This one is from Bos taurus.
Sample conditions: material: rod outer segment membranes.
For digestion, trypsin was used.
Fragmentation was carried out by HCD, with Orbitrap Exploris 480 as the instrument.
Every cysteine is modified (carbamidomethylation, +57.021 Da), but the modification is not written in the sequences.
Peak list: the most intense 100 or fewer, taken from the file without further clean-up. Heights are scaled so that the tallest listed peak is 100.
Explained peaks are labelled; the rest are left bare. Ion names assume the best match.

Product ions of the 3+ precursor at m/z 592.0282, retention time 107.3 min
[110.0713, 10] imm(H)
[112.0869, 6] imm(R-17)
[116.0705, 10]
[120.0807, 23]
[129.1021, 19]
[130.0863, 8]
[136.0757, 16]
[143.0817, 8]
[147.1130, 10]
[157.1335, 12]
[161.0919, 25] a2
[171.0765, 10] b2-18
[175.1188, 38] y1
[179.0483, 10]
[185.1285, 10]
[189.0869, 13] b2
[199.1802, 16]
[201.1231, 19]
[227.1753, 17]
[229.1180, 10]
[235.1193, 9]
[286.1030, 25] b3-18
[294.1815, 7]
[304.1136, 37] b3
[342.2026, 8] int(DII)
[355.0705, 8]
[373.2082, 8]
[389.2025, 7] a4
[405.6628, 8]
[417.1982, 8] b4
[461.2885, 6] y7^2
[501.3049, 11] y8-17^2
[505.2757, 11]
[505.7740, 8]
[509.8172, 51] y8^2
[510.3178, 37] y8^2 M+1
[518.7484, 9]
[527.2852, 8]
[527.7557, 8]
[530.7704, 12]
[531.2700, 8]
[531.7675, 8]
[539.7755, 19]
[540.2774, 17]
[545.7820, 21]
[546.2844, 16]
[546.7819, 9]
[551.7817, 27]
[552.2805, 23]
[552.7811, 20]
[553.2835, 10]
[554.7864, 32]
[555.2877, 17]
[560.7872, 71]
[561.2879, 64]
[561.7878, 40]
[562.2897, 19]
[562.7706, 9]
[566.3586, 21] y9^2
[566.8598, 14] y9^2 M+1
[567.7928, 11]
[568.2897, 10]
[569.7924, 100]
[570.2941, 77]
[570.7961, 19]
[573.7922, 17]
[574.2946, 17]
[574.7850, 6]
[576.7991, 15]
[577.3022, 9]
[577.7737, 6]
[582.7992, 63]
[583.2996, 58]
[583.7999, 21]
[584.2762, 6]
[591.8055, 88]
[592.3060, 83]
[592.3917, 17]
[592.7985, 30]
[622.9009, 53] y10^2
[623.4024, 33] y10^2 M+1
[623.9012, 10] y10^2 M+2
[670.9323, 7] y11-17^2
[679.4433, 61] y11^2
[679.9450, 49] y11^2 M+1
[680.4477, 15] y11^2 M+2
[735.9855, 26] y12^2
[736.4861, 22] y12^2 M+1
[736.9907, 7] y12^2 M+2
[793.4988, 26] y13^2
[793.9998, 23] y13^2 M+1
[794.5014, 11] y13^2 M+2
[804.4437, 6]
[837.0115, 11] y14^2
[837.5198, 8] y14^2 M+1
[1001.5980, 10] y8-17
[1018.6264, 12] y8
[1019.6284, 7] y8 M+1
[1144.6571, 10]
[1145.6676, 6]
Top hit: TSDIIILPHIILNRR (near certain, 99%)
Modified residues: none
Formula: C80H140N24O21
Calculated mass: 1773.0625 Da
Share of listed intensity explained: 34%
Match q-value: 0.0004
Neutral mass: 1773.063 Da
Order not shown by the fragments: H9-R14